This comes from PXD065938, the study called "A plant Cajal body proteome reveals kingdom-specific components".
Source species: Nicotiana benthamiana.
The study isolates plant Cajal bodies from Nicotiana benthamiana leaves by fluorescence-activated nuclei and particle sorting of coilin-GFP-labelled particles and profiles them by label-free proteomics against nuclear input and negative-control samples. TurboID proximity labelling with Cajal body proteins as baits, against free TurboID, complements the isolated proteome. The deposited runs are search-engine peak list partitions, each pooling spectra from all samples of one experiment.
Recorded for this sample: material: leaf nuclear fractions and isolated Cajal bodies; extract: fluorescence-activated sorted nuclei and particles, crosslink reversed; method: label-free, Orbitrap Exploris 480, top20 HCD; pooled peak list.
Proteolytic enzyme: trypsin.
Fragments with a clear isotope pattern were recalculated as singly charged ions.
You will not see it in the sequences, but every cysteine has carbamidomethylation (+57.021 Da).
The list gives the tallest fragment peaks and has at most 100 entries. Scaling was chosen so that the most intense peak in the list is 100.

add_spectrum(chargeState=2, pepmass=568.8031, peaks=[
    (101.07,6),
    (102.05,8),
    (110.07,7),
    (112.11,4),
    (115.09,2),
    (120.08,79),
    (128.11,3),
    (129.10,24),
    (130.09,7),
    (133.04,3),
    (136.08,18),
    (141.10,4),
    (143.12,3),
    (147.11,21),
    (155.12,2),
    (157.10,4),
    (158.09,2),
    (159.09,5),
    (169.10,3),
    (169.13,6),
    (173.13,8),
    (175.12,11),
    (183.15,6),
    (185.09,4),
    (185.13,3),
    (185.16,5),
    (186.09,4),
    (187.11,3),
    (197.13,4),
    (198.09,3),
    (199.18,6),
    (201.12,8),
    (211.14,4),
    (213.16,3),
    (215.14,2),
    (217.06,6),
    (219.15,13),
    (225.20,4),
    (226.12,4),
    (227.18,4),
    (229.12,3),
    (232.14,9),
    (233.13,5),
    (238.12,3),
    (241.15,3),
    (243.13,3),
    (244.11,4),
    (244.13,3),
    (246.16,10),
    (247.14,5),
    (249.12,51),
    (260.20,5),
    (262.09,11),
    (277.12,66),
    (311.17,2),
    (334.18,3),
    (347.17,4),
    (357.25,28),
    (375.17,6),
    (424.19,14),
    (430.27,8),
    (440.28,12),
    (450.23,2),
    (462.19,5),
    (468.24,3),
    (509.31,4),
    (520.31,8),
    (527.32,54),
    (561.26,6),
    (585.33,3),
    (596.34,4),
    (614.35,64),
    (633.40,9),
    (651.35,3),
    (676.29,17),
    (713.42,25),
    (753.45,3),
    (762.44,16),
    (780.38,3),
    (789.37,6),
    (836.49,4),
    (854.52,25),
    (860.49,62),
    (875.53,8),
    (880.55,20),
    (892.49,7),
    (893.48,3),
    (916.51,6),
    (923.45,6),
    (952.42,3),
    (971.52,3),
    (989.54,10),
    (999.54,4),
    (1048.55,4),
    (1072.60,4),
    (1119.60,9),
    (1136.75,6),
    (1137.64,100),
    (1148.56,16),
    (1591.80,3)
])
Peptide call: FEFVSPPSVK
Posterior probability: 99%
PTMs: none; Chemical formula: C55H81N11O15; Monoisotopic mass: 1135.5914 Da; Error: +0.3 ppm; Share of listed intensity explained: 48%; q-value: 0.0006; Stretches of unproven order: P7-V9
Marked peaks: y1 (147.11) | y4 (430.27) | y5 (527.32) | y6 (614.35) | y7 (713.42) | y8 (860.49) | y9 (989.54) | b2 (277.12) | b3 (424.19) | y1-H2O (129.10) | y1-NH3 (130.09) | y5-H2O (509.31) | y6-H2O (596.34) | y9-H2O (971.52) | a2 (249.12) | SP-CO internal (157.10) | VS-H2O internal (169.10) | SP internal (185.09) | VS internal (187.11) | FV-CO internal (219.15) | FV internal (247.14) | FVS internal (334.18) | imm. E (102.05) | imm. F (120.08)